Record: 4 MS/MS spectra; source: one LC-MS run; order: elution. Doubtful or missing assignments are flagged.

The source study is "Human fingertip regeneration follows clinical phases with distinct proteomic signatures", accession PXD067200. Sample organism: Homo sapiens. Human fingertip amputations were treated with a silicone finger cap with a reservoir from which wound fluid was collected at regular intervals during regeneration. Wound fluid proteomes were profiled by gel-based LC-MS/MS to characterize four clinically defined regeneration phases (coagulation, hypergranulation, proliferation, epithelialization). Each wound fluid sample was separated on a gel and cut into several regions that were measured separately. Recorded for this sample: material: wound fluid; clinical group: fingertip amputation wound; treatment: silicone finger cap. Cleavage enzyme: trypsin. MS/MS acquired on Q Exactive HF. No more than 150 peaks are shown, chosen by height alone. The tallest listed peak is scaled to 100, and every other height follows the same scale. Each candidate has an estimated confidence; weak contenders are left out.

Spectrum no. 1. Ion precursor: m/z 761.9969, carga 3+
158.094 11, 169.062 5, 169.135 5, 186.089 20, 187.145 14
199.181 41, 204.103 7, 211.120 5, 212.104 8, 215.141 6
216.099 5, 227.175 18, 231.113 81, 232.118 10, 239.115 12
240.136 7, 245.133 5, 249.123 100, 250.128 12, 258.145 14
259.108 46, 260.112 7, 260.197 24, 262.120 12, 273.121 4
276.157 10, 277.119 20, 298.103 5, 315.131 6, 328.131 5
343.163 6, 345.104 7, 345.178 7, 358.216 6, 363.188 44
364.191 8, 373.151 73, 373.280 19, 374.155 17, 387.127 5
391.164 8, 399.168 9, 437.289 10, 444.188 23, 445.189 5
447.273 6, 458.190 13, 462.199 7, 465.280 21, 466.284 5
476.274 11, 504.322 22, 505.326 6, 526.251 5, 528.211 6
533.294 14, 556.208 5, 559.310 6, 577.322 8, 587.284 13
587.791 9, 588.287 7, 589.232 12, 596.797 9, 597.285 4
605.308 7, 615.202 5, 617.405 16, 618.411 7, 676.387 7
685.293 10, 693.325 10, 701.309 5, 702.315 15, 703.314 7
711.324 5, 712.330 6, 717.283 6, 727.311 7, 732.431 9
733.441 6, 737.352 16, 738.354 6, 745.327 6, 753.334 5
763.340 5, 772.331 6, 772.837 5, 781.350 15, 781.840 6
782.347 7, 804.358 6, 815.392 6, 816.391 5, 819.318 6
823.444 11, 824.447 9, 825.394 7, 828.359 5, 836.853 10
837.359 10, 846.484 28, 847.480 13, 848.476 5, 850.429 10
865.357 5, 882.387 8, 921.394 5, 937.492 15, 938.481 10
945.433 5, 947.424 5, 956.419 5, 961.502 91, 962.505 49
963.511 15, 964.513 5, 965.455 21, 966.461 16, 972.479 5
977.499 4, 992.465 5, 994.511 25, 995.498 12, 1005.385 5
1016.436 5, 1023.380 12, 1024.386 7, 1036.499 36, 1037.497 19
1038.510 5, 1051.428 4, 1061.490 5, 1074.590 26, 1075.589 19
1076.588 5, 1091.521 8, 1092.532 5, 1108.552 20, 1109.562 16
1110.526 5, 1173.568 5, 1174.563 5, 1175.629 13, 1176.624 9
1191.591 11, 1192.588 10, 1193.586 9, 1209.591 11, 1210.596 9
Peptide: EFNAETFTFHADIC[+57.0215]TLSEK plus an aluminium ion in place of three protons (+23.958 Da), site not determined
Confidence in the match: 90%
Next best: n/a
Source protein: Albumin (ALB, P02768)
Protein's organism: Homo sapiens
Peak assignments: 249.123 [a2+] | 250.128 [a2+ isotope] | 258.145 [y2-H2O+] | 259.108 [b2-H2O+] | 260.112 [b2-H2O+ isotope] | 276.157 [y2+] | 277.119 [b2+] | 345.178 [y3-H2O+] | 363.188 [y3+] | 364.191 [y3+ isotope] | 373.151 [b3-H2O+] | 374.155 [b3-H2O+ isotope] | 391.164 [b3+] | 444.188 [b4-H2O+] | 445.189 [b4-H2O+ isotope] | 462.199 [b4+] | 476.274 [y4+] | 559.310 [y5-H2O+] | 577.322 [y5+] | 587.284 [y10++] | 587.791 [y10++ isotope] | 588.287 [y10++ 2nd isotope] | 615.202 [b5+] | 737.352 [y6+] | 738.354 [y6+ isotope] | 850.429 [y7+] | 947.424 [y16++] | 965.455 [y8+] | 966.461 [y8+ isotope] | 1036.499 [y9+] | 1037.497 [y9+ isotope] | 1173.568 [y10+] | 1174.563 [y10+ isotope]

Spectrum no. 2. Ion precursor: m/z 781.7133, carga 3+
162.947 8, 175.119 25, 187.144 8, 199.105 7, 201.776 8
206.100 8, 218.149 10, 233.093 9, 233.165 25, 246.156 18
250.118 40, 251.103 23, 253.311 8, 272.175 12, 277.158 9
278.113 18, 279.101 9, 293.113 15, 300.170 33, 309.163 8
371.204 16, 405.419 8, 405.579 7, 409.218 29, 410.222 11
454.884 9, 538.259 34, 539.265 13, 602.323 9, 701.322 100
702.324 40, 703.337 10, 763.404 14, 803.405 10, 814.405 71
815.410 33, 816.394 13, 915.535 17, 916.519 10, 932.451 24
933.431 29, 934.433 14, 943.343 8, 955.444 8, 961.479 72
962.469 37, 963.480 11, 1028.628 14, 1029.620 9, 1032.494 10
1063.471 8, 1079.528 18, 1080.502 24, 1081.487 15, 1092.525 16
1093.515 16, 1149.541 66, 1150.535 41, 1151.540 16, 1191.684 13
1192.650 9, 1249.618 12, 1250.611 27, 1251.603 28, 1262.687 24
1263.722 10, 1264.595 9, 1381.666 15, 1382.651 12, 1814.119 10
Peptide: NYAEAK[+43.0058]DVFLGMFLYEYAR
Confidence in the match: 80%
Next best: another sequence or form, probability 20%
Peak assignments: 175.119 [y1+] | 246.156 [y2+] | 250.118 [a2+] | 278.113 [b2+] | 293.113 [internal YE] | 409.218 [y3+] | 410.222 [y3+ isotope] | 538.259 [y4+] | 539.265 [y4+ isotope] | 701.322 [y5+] | 702.324 [y5+ isotope] | 803.405 [y13-H2O++] | 814.405 [y6+] | 815.410 [y6+ isotope] | 961.479 [y7+] | 1063.471 [b9-H2O+] | 1081.487 [b9+] | 1092.525 [y8+] | 1149.541 [y9+] | 1150.535 [y9+ isotope] | 1151.540 [y9+ 2nd isotope] | 1251.603 [b11+] | 1382.651 [b12+]

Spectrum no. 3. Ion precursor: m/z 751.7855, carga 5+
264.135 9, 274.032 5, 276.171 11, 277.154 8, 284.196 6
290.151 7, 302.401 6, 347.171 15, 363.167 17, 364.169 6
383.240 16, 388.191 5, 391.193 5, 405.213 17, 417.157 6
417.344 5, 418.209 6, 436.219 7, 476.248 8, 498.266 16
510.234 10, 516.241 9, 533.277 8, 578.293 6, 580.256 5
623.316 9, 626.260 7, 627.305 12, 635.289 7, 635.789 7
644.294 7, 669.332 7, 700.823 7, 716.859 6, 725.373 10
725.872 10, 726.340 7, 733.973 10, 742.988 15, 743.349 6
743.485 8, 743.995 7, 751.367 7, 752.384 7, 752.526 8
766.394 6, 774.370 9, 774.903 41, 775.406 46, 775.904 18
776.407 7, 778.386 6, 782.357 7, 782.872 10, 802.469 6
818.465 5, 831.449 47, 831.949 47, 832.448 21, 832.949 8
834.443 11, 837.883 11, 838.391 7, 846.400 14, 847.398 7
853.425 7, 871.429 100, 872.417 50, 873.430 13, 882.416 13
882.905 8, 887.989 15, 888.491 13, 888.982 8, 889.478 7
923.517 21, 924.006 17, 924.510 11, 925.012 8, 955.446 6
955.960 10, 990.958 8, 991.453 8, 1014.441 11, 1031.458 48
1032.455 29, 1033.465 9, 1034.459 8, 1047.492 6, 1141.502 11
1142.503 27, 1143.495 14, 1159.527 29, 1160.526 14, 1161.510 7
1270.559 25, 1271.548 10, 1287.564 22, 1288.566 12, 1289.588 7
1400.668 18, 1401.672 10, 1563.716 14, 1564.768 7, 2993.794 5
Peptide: FKDLGEENFK[+57.0215]ALVLIAFAQYLQQC[+57.0215]PFEDHVK
Confidence in the match: 40%
Next best: FKDLGE[+57.0215]ENFKALVLIAFAQYLQQC[+57.0215]PFEDHVK, probability 15%; FKDLGEE[+57.0215]NFKALVLIAFAQYLQQC[+57.0215]PFEDHVK, probability 15%; another sequence or form, probability 30%
Localization is not certain.
Peak assignments, taking the likeliest candidate: 276.171 [b2+] | 277.154 [internal YL] | 284.196 [internal ALV] | 290.151 [internal AFA] | 347.171 [internal FAQ] | 363.167 [internal AQY] | 364.169 [internal AQY isotope] | 383.240 [y3+] | 391.193 [b3+] | 405.213 [internal QYL] | 417.157 [internal QQC[+57.0215]] | 418.209 [internal AFAQ] | 436.219 [y7++] | 476.248 [internal AQYL] | 498.266 [y4+] | 510.234 [internal FAQY] | 516.241 [y8++] | 580.256 [y9++] | 626.260 [internal PFEDH] | 627.305 [y5+] | 635.289 [y10-H2O++] | 635.789 [y10-NH3++] | 644.294 [y10++] | 700.823 [y11++] | 716.859 [b12-NH3++] | 725.373 [b12++] | 725.872 [b12++ isotope] | 766.394 [b13-NH3++] | 774.370 [y6+] | 774.903 [b13++] | 775.406 [b13++ isotope] | 775.904 [b13++ 2nd isotope] | 776.407 [b13++ 3rd isotope] | 782.357 [y12++] | 831.449 [b14++] | 831.949 [b14++ isotope] | 832.448 [b14++ 2nd isotope] | 832.949 [b14++ 3rd isotope] | 837.883 [y13-NH3++] | 838.391 [y13-NH3++ isotope] | 846.400 [y13++] | 853.425 [y7-H2O+] | 871.429 [y7+] | 887.989 [b15++] | 888.491 [b15++ isotope] | 923.517 [b16++] | 955.446 [y15++] | 990.958 [y16++] | 991.453 [y16++ isotope] | 1014.441 [y8-NH3+] | 1031.458 [y8+] | 1032.455 [y8+ isotope] | 1033.465 [y8+ 2nd isotope] | 1034.459 [y8+ 3rd isotope] | 1047.492 [y17++] | 1141.502 [y9-H2O+] | 1142.503 [y9-NH3+] | 1159.527 [y9+] | 1160.526 [y9+ isotope] | 1270.559 [y10-NH3+] | 1287.564 [y10+] | 1288.566 [y10+ isotope] | 1400.668 [y11+] | 1401.672 [y11+ isotope] | 1563.716 [y12+] | 1564.768 [b26++]

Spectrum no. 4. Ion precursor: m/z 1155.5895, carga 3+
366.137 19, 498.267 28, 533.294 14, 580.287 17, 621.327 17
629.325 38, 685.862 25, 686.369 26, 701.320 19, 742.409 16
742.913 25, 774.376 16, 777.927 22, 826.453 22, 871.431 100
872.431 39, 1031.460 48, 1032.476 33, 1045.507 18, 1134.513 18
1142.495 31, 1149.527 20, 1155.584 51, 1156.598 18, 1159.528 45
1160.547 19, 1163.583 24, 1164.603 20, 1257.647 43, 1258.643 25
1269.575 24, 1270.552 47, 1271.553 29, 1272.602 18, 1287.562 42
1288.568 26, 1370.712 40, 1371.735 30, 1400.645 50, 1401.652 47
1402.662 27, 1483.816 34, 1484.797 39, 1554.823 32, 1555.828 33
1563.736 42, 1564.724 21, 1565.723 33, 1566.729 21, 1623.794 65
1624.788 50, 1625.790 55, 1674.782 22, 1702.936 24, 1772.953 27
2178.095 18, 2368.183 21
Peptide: DLGEENFK[+42.0470]ALVLIAFAQYLQQC[+57.0215]PFEDHVK
Confidence in the match: 30%
Next best: another sequence or form, probability 70%
Peak assignments: 498.267 [y4+] | 621.327 [b11-NH3++] | 686.369 [b12++] | 742.913 [b13++] | 774.376 [y6+] | 871.431 [y7+] | 872.431 [y7+ isotope] | 1031.460 [y8+] | 1142.495 [y9-NH3+] | 1155.584 [precursor+++] | 1159.528 [y9+] | 1269.575 [y10-H2O+] | 1270.552 [y10-NH3+] | 1271.553 [y10-NH3+ isotope] | 1287.562 [y10+] | 1288.568 [y10+ isotope] | 1371.735 [b12+] | 1400.645 [y11+] | 1401.652 [y11+ isotope] | 1402.662 [y11+ 2nd isotope] | 1563.736 [y12+] | 1674.782 [y13-NH3+] | 1702.936 [b15+]